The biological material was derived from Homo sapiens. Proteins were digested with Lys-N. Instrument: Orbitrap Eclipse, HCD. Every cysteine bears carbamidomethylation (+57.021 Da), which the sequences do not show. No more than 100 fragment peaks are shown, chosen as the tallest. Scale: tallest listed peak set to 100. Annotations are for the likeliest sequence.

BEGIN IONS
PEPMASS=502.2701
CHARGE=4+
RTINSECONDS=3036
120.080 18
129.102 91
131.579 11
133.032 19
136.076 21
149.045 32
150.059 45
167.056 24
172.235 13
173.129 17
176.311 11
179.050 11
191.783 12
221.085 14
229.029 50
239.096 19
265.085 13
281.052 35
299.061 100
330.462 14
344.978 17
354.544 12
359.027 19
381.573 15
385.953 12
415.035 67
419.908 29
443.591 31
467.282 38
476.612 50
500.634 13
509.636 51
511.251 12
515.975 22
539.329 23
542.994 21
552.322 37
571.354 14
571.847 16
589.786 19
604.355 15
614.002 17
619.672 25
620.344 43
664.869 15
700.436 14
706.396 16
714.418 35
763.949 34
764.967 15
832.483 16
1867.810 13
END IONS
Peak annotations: 150.059 [y1 +M], 265.085 [y2 +D], 571.847 [b9 2+], 381.573 [b9 3+], 419.908 [b10 3+ +D], 664.869 [b11 2+ +A], 443.591 [b11 3+], 714.418 [b12 2+ +V], 476.612 [b12 3+], 763.949 [b13 2+ +V], 509.636 [b13 3+], 552.322 [b14 3+ +Q], 619.672 [b16 3+ +SD], 120.080 [imm. F]
Sequences that fit:
1. KRLIGRRFDDAVVQSDM: 0.99
Modified residues: none
Chemical formula: C85H144N28O26S
Theoretical neutral mass: 2005.0527 Da
Explained intensity: 31%
Backbone bonds with an ion: 8 of 16
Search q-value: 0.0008
Protein: Heat shock cognate 71 kDa protein (HSPA8, P11142)
Protein positions: 71-87
Taxon: Homo sapiens
Observed mass: 2005.051 Da